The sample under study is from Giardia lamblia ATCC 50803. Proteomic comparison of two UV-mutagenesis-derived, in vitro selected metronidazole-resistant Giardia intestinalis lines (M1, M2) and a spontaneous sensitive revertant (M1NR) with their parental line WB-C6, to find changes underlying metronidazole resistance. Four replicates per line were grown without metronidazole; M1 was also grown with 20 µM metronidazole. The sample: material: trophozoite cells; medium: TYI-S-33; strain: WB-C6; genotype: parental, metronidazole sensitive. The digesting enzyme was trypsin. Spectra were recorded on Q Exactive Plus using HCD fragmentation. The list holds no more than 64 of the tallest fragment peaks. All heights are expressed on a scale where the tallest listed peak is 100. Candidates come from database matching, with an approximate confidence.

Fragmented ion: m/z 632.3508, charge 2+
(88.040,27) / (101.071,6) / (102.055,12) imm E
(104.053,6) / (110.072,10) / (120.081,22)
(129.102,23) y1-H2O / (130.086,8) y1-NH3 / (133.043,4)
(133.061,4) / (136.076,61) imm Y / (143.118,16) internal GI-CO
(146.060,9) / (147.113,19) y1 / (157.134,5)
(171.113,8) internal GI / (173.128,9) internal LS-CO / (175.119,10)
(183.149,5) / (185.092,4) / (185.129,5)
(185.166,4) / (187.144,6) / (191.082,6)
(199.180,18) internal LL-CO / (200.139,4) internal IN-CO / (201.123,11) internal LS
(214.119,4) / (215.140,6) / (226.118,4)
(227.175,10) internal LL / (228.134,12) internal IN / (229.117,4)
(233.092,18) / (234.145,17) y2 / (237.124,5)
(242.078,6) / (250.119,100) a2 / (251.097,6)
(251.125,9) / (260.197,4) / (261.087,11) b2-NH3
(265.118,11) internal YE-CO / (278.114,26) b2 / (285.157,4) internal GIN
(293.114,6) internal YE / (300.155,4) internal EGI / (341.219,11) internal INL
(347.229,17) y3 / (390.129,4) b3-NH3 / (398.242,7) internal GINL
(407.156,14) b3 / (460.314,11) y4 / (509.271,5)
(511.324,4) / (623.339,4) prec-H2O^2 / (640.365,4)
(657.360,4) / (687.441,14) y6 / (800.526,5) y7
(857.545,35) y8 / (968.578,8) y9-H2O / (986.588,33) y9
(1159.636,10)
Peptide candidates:
1. NYEGINLLLSK	firm
Mods: none
Calculated mass: 1262.6871 Da
Matched intensity: 71%
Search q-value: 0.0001
From protein: Ankyrin repeat protein 3 (GL50803_0014800, A0A644EYB1)
Observed mass: 1262.687 Da